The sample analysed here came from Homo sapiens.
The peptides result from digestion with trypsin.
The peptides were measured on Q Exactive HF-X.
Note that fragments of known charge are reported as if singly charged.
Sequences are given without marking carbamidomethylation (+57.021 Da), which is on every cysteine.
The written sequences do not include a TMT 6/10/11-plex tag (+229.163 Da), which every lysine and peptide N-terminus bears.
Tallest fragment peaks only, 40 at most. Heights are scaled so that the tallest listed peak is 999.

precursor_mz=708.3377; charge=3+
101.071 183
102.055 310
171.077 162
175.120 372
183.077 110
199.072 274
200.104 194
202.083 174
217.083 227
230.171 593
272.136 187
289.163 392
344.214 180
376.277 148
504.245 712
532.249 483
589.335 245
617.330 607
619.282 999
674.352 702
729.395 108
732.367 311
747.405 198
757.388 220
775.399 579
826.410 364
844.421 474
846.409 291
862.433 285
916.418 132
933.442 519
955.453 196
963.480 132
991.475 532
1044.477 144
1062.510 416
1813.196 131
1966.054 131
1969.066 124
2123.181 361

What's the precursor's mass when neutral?
2121.991 Da, i.e. (m/z − 1.00728) × 3.

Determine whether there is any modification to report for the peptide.
No, nothing to report.

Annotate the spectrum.
101.071 -> immonium Q | 102.055 -> immonium E | 175.120 -> y1 | 199.072 -> internal SE-H2O | 200.104 -> internal AQ | 202.083 -> internal SN | 217.083 -> internal SE | 230.171 -> intact tag | 272.136 -> y2-NH3 | 289.163 -> y2 | 344.214 -> b1 | 504.245 -> b2 | 532.249 -> y5 | 589.335 -> a3 | 617.330 -> b3 | 619.282 -> y6 | 674.352 -> b4 | 732.367 -> y7 | 747.405 -> a5 | 757.388 -> b5-H2O | 775.399 -> b5 | 844.421 -> b6-H2O | 846.409 -> y8 | 862.433 -> b6 | 916.418 -> y9-NH3 | 933.442 -> y9 | 963.480 -> a7 | 991.475 -> b7 | 1044.477 -> y10-NH3 | 1062.510 -> b8

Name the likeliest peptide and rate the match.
{"NCLGTSEAQSNLSGGENR": 0.99}

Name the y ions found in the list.
y1, y2, y5, y6, y7, y8 and y9.

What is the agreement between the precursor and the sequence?
The computed m/z is 708.3377; the error is therefore 0.0 ppm.